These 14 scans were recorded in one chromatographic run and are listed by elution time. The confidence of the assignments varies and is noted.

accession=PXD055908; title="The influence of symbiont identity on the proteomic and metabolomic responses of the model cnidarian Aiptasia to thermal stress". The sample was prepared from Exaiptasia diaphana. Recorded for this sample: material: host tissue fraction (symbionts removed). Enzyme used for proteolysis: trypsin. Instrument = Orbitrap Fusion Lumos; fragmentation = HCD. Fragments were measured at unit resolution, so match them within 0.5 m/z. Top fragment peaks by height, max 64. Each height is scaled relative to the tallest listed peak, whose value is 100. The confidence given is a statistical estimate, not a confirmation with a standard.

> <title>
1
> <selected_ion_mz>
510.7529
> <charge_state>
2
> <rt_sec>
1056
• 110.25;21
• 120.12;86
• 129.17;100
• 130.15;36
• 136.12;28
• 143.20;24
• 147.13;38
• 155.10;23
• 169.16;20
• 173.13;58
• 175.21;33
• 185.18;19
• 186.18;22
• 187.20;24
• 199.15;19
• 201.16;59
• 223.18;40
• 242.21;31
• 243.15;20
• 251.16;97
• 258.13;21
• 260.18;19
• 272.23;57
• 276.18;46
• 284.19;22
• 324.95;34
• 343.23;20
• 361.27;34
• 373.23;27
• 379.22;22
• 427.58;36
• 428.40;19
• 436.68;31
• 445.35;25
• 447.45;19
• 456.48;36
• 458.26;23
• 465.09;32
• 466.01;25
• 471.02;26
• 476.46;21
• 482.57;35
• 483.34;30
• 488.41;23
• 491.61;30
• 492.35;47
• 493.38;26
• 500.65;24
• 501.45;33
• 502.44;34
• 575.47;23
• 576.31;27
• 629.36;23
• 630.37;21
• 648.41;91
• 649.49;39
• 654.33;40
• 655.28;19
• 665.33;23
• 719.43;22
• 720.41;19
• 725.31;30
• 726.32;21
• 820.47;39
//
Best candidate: no confident match
Observed mass: 1019.491 Da

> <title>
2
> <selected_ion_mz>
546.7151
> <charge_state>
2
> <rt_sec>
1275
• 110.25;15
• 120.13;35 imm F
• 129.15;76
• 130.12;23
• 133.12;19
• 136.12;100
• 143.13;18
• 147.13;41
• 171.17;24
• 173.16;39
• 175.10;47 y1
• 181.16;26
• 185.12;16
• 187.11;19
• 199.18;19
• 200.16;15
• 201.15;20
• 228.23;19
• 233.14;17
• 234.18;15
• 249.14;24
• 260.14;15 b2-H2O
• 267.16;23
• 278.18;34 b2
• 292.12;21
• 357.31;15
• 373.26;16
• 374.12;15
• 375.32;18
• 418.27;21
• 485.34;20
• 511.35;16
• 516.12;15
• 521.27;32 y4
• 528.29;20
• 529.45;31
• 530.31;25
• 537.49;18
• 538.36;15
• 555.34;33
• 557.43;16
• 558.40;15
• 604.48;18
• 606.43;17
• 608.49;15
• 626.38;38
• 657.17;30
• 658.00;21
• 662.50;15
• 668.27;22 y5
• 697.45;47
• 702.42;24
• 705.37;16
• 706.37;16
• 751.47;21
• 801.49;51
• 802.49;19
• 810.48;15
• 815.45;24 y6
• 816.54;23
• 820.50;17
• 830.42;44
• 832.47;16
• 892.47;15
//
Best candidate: YNFM[Oxidation]GEC[Carbamidomethyl]R
Match probability: 50%
Observed mass: 1091.416 Da

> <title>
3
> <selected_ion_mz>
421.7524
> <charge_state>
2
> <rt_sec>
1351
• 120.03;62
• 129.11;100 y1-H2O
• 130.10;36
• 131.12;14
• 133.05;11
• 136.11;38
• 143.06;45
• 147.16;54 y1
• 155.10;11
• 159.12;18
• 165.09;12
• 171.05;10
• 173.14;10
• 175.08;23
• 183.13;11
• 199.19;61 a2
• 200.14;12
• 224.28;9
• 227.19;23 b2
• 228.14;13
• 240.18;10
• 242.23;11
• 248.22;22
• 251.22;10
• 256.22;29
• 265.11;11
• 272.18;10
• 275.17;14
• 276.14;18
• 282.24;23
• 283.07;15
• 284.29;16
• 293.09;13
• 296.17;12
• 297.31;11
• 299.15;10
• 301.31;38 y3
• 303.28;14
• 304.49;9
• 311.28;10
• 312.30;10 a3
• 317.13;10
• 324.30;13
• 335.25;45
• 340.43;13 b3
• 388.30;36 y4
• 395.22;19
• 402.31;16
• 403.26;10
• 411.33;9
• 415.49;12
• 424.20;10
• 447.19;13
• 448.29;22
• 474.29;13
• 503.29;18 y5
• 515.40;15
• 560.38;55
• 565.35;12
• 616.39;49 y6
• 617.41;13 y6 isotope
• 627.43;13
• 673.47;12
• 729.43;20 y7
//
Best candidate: IILDSPGK
Match probability: 90%
Modified residues: none
Molecular formula: C38H67N9O12
Error: -0.8 ppm
Observed mass: 841.490 Da

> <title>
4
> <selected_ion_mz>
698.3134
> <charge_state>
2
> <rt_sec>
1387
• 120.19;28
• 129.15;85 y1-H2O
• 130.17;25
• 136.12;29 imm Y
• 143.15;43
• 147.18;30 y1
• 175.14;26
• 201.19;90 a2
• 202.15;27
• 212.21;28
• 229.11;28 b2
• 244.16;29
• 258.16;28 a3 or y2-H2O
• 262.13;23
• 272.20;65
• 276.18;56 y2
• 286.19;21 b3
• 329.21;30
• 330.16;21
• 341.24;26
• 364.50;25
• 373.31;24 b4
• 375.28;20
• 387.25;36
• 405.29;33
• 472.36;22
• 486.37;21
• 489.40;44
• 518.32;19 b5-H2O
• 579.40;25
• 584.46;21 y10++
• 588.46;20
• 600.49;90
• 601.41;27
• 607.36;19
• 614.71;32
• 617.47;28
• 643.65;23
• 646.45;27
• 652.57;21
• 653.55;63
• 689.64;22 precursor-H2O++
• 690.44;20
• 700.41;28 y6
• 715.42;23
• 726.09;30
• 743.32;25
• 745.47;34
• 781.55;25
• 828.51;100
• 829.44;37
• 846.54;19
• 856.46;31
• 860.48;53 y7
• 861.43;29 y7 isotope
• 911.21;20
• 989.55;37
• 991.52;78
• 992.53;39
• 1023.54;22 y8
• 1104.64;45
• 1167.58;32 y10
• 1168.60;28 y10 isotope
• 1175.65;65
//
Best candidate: DLGSYC[Carbamidomethyl]SHSIEK
Match probability: 95%
Modified residues: carbamidomethylation on C6
Molecular formula: C58H90N16O22S
Error: -1.0 ppm
Taxon: Exaiptasia diaphana
Observed mass: 1394.612 Da

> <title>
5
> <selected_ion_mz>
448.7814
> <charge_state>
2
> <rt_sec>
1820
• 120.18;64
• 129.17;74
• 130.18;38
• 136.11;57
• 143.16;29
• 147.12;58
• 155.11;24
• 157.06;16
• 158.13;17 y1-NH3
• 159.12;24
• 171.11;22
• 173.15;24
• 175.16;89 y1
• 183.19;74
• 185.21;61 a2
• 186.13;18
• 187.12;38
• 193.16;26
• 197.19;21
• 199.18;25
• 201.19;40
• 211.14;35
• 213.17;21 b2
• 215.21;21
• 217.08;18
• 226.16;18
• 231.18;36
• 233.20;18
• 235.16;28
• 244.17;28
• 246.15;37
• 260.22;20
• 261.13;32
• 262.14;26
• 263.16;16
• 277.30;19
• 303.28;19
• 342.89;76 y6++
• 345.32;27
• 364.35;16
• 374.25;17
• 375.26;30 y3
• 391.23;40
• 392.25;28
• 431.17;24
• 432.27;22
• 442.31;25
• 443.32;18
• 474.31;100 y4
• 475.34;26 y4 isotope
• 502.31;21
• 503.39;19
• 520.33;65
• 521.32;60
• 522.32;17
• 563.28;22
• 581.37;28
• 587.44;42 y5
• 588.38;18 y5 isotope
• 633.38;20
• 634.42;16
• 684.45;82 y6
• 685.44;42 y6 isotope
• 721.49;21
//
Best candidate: LVPIVAER
Match probability: 95%
Modified residues: none
Molecular formula: C41H73N11O11
Error: -1.0 ppm
Observed mass: 895.548 Da

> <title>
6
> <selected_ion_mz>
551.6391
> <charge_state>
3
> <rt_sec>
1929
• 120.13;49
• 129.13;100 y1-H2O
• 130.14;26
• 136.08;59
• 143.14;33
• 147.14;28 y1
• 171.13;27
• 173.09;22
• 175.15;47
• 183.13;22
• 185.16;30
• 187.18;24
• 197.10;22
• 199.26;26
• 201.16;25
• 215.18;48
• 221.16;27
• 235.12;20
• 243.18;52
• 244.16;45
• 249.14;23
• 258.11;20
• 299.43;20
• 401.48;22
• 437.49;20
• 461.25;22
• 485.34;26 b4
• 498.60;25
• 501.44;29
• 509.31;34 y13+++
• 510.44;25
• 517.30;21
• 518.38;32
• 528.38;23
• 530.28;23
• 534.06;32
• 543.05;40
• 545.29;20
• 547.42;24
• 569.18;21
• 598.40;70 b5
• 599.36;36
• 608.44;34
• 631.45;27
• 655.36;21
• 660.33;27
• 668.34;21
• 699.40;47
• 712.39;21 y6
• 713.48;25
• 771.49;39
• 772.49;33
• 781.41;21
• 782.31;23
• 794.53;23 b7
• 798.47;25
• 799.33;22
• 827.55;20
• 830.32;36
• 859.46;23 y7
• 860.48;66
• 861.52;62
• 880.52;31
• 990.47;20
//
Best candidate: KINELPVM[Oxidation]LDTVHK
Match probability: 75%
Observed mass: 1651.895 Da

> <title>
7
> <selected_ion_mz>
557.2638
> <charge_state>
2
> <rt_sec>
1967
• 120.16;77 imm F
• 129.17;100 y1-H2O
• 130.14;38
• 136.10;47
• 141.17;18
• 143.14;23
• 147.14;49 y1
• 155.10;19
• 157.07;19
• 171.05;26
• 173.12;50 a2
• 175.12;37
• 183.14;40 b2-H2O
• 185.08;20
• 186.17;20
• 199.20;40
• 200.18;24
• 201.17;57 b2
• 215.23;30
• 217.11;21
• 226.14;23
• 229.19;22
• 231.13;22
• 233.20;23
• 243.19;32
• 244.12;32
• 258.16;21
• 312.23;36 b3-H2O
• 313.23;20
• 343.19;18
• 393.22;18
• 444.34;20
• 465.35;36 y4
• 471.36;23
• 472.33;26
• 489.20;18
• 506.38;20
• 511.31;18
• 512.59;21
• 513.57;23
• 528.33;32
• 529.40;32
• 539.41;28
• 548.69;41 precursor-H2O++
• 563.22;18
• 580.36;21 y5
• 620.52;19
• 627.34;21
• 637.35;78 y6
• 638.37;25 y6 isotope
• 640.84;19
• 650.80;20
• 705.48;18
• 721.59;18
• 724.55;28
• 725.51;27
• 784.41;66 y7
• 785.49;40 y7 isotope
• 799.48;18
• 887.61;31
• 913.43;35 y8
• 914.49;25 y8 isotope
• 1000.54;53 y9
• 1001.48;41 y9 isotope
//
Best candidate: LSEFGDGNFK
Match probability: 99%
Modified residues: none
Molecular formula: C50H72N12O17
Error: -0.7 ppm
Observed mass: 1112.513 Da

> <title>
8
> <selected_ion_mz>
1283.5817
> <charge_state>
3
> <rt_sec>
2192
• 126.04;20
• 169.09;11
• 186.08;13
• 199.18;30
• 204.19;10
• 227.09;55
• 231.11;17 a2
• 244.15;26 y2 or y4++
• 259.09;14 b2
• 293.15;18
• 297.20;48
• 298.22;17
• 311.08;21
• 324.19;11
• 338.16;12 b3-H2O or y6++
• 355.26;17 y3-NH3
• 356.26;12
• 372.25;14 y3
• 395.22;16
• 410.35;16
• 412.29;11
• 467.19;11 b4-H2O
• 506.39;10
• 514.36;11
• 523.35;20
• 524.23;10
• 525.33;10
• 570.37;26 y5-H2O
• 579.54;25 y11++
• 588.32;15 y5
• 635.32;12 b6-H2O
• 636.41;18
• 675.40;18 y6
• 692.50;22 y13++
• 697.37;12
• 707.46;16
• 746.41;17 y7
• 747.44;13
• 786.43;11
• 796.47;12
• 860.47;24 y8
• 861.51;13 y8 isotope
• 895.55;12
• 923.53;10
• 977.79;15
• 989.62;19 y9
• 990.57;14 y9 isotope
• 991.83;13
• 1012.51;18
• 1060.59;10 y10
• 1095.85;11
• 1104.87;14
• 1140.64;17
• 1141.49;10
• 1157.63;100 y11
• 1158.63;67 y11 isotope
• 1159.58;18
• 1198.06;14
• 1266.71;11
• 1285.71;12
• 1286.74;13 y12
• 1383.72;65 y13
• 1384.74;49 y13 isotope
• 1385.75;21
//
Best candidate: EEPEPAQIATDQSKQDEPAASNEPEPAENASTDQPK
Match probability: 90%
Modified residues: none
Molecular formula: C158H246N44O68
Error: +2.3 ppm
Taxon: Exaiptasia diaphana
Observed mass: 3847.723 Da

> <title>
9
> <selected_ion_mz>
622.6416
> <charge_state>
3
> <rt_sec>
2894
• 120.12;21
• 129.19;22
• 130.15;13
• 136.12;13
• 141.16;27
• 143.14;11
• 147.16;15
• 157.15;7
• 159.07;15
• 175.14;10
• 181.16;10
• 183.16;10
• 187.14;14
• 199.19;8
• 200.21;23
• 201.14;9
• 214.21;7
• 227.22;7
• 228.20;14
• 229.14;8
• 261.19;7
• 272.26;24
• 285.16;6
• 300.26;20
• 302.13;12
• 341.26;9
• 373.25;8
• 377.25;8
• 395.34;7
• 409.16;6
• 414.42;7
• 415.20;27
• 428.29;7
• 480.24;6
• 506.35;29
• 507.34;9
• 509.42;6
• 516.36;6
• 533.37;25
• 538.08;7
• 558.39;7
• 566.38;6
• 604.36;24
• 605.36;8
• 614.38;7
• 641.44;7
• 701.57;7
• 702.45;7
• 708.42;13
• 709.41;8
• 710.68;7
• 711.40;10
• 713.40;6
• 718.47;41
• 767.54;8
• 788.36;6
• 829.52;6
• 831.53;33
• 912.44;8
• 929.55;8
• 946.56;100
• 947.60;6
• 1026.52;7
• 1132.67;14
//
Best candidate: unknown
Observed mass: 1864.903 Da

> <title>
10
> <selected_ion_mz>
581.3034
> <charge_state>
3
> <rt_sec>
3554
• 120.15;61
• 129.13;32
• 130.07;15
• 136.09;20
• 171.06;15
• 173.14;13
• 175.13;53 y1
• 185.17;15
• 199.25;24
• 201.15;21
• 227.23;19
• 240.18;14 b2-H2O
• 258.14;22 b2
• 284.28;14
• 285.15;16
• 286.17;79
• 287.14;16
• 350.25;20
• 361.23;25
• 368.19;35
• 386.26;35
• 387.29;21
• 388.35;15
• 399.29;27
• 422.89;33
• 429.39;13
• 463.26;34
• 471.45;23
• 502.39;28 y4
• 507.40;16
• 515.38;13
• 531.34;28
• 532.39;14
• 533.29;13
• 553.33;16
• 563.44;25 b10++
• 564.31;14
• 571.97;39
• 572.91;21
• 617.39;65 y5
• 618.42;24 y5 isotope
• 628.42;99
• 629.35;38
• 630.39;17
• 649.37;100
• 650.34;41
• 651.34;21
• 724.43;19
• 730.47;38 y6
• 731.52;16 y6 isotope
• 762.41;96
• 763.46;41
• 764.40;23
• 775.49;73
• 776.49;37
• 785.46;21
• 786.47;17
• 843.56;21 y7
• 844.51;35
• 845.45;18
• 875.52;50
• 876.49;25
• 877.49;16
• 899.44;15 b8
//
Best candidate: EKPENATELIDDLVR
Match probability: 99%
Modified residues: none
Molecular formula: C74H124N20O28
Error: -0.6 ppm
Taxon: Exaiptasia diaphana
Observed mass: 1740.888 Da

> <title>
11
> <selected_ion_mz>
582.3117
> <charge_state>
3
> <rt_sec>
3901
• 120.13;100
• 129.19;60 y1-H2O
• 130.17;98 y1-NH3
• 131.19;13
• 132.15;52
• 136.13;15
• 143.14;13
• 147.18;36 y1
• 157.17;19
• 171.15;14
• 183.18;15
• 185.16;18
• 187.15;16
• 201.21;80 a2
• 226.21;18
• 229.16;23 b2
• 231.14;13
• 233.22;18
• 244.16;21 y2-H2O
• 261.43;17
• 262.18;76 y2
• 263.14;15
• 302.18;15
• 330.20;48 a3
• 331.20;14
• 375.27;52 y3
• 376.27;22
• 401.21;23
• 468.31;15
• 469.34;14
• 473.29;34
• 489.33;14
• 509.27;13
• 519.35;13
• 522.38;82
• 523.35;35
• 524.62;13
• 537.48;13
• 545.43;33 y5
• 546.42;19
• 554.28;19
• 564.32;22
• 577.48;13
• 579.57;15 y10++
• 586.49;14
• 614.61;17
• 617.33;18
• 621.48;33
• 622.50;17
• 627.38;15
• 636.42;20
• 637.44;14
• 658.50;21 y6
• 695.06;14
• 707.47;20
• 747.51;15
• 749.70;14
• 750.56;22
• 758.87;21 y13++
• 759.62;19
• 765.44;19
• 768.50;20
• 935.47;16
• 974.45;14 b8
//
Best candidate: DLETEKEELLGIIDK
Match probability: 98%
Modified residues: none
Molecular formula: C76H129N17O29
Error: -0.5 ppm
Observed mass: 1743.913 Da

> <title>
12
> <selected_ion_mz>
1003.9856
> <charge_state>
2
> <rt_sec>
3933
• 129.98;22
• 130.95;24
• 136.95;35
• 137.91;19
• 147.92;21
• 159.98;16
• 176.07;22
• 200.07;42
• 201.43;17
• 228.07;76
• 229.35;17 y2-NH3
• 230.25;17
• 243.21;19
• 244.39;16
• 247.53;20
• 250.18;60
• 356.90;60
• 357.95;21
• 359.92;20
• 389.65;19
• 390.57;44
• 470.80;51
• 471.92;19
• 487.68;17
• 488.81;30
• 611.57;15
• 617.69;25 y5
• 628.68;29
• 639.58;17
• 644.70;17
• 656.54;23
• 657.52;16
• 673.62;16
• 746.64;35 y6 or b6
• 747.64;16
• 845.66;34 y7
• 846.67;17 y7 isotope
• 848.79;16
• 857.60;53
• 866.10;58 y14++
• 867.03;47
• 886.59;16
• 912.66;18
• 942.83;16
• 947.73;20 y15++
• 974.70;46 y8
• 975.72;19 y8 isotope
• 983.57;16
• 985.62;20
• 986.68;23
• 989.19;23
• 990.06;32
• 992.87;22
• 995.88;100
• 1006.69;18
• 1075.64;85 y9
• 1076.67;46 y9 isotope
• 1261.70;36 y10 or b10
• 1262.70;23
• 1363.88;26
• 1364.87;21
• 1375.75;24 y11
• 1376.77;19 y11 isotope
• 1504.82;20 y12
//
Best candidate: IYPEENWTEVEEEIVK
Match probability: 85%
Modified residues: none
Molecular formula: C91H135N19O32
Error: +2.3 ppm
Taxon: Exaiptasia diaphana
Observed mass: 2005.957 Da

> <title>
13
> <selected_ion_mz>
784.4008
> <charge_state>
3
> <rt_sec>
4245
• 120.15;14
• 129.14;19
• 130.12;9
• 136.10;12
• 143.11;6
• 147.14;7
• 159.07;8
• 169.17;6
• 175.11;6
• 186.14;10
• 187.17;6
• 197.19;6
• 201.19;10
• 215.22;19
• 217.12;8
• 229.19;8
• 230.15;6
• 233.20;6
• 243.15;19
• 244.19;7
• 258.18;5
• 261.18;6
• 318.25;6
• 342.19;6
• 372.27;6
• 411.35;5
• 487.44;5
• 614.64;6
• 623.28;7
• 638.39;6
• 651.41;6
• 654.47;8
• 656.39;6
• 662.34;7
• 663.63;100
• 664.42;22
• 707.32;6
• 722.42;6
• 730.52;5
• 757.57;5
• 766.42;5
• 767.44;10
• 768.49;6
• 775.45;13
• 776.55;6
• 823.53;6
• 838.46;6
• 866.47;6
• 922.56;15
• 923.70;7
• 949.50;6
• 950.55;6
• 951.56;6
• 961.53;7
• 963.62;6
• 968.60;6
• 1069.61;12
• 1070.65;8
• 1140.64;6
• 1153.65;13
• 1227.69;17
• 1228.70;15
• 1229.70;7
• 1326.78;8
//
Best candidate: unknown
Observed mass: 2350.181 Da

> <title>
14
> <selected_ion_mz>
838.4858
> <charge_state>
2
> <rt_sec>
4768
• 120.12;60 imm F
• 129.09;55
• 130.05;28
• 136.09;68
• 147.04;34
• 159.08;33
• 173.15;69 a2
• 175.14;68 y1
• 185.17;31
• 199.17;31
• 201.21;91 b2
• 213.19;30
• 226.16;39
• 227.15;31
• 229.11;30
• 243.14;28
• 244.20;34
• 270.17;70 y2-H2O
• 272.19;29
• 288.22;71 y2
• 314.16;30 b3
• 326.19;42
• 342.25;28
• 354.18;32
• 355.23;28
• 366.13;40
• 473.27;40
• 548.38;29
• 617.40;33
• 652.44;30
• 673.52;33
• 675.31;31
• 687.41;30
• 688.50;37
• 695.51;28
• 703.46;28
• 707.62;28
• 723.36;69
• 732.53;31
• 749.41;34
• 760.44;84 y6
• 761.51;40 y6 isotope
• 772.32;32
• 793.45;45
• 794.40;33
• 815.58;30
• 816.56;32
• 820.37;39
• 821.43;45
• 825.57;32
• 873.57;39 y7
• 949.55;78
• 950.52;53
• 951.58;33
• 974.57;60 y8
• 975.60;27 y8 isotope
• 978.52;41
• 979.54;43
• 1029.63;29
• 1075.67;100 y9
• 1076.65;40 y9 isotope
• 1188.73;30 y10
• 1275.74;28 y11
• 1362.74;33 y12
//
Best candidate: TVLSSITTLPIFDIR
Match probability: 99%
Modified residues: none
Molecular formula: C77H130N18O23
Error: +0.8 ppm
Taxon: Exaiptasia diaphana
Observed mass: 1674.957 Da